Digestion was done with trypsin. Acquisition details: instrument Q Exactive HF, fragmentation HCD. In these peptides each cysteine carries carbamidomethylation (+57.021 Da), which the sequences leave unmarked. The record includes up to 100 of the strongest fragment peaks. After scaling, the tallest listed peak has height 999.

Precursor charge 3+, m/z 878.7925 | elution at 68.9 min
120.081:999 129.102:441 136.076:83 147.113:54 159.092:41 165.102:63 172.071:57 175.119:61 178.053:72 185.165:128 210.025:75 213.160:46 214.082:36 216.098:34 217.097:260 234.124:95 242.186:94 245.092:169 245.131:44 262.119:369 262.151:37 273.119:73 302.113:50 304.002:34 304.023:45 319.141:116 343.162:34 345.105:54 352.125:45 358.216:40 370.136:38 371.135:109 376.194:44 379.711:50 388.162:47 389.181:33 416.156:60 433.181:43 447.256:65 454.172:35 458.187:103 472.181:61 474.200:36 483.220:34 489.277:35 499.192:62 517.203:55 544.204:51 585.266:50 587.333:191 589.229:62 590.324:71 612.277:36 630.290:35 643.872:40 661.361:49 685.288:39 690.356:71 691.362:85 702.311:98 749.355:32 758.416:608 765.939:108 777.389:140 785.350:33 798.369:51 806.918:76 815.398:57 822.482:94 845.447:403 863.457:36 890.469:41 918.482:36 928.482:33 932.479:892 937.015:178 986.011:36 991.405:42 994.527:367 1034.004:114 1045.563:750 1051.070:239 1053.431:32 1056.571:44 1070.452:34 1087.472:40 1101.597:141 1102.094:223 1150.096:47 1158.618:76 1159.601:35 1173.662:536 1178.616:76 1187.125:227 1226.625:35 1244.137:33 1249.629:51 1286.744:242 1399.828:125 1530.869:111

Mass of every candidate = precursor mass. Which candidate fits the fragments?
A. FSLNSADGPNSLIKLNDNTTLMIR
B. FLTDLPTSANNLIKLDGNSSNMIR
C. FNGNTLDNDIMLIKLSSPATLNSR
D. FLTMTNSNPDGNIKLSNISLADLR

Answer: C

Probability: 0.99
Explained peaks:
m/z 175.119: y1 +R
m/z 262.151: y2 +S
m/z 376.194: y3 +N
m/z 489.277: y4 +L
m/z 590.324: y5 +T
m/z 661.361: y6 +A
m/z 758.416: y7 +P
m/z 379.711: y7 2+
m/z 845.447: y8 +S
m/z 932.479: y9 +S
m/z 1045.563: y10 +L
m/z 1173.662: y11 +K
m/z 587.333: y11 2+
m/z 1286.744: y12 +I
m/z 643.872: y12 2+
m/z 1399.828: y13 +L
m/z 1530.869: y14 +M
m/z 765.939: y14 2+
m/z 822.482: y15 2+ +I
m/z 937.015: y17 2+ +ND
m/z 994.527: y18 2+ +D
m/z 1051.070: y19 2+ +L
m/z 1101.597: y20 2+ +T
m/z 1158.618: y21 2+ +N
m/z 1244.137: y23 2+ +NG
m/z 262.119: b2 +FN
m/z 319.141: b3 +G
m/z 433.181: b4 +N
m/z 991.405: b9
m/z 986.011: y18-NH3 2+
m/z 1150.096: y21-NH3 2+
m/z 245.092: b2-NH3
m/z 302.113: b3-NH3
m/z 416.156: b4-NH3
m/z 517.203: b5-NH3
m/z 630.290: b6-NH3
m/z 1087.472: b10-NH3
m/z 234.124: a2
m/z 172.071: int(NG)
m/z 216.098: int(NT)
m/z 242.186: int(IK)
m/z 245.131: int(IM)
m/z 273.119: int(GNT)
m/z 343.162: int(LDN)
m/z 345.105: int(DND)
m/z 358.216: int(IML)
m/z 458.187: int(LDND)
m/z 474.200: int(NDIM)
m/z 120.081: imm(F)
m/z 1102.094: y20 2+ iso1